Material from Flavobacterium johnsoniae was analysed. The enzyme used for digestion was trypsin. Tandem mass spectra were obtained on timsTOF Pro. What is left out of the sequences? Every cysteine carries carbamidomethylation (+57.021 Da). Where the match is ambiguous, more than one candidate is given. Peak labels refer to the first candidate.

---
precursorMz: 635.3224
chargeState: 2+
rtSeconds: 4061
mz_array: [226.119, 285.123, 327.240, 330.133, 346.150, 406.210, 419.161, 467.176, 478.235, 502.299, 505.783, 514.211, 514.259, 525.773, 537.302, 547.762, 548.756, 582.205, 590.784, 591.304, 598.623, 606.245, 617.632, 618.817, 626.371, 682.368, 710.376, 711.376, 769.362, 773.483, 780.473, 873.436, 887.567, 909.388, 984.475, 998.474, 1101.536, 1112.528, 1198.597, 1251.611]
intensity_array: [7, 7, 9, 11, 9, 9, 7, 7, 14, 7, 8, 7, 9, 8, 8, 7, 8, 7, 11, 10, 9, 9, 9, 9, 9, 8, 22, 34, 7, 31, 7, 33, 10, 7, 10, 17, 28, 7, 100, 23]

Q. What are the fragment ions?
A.
- 710.376: y6
- 873.436: y7 +Y
- 1101.536: y9 +DL
- 1198.597: y10 +P
- 909.388: b8

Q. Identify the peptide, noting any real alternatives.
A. APDLYSFDLTK
Confidence: 99%
Close rivals: none found

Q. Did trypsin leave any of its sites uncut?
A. There are none.

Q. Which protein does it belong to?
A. NUDIX domain-containing protein (SAMN05444388_104192, A0A1M5MIL3), residues 225 to 235.